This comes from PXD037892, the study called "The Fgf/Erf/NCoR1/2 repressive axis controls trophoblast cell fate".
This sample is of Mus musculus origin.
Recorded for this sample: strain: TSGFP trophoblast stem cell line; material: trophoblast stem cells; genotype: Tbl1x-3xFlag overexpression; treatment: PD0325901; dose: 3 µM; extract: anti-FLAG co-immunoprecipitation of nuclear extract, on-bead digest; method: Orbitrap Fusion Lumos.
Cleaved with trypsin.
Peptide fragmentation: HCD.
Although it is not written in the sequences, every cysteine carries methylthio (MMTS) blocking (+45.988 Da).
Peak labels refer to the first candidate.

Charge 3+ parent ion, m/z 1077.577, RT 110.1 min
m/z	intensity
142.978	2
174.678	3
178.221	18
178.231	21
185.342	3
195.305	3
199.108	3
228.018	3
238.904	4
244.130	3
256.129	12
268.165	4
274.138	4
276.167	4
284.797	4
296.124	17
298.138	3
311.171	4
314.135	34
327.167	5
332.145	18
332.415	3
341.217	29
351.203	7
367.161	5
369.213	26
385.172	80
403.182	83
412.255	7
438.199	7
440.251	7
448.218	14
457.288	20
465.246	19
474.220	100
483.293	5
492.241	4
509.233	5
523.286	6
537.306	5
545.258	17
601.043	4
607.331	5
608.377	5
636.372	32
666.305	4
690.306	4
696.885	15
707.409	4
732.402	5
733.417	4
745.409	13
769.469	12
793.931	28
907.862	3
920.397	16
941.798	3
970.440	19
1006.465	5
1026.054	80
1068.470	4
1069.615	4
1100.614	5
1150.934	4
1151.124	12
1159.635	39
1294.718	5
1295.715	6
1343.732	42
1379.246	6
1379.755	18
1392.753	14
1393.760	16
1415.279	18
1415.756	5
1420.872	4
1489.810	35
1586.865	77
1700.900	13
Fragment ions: 457.288 is y4, 769.469 is y7 +PSK, 1069.615 is y10 +VSN, 1295.715 is y12 +PE, 1392.753 is y13 +P, 696.885 is y13^2, 1489.810 is y14 +P, 745.409 is y14^2, 1586.865 is y15 +P, 793.931 is y15^2, 1700.900 is y16 +N, 1026.054 is y20^2, 1159.635 is y23^2 +PAV, 1343.732 is y27^2, 1379.246 is y28^2 +A, 332.145 is b3 +[Acetyl]-STT, 403.182 is b4 +A, 474.220 is b5 +A, 545.258 is b6 +A, 1151.124 is y23-17^2, 314.135 is b3-18, 385.172 is b4-18, 199.108 is int(PT), 244.130 is int(TAA), 256.129 is int(PTG), 268.165 is int(GIP), 274.138 is int(TTA), 311.171 is int(PVN), 327.167 is int(APTG), 351.203 is int(VPGP), 369.213 is int(PTGI), 465.246 is int(PGPVN), 537.306 is int(PTGIPA), 1379.755 is y28^2+i, 1393.760 is y13+i
Sequences that fit:
- [Acetyl]-STTAAAPTGIPAVPGPVNPPPPEVSNPSKPGRK | high, 90%
Elemental formula: C143H232N40O45
Intensity explained: 72%
Cleavages seen: 14 of 32
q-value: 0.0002
Taxon: Mus musculus
Measured neutral mass: 3229.709 Da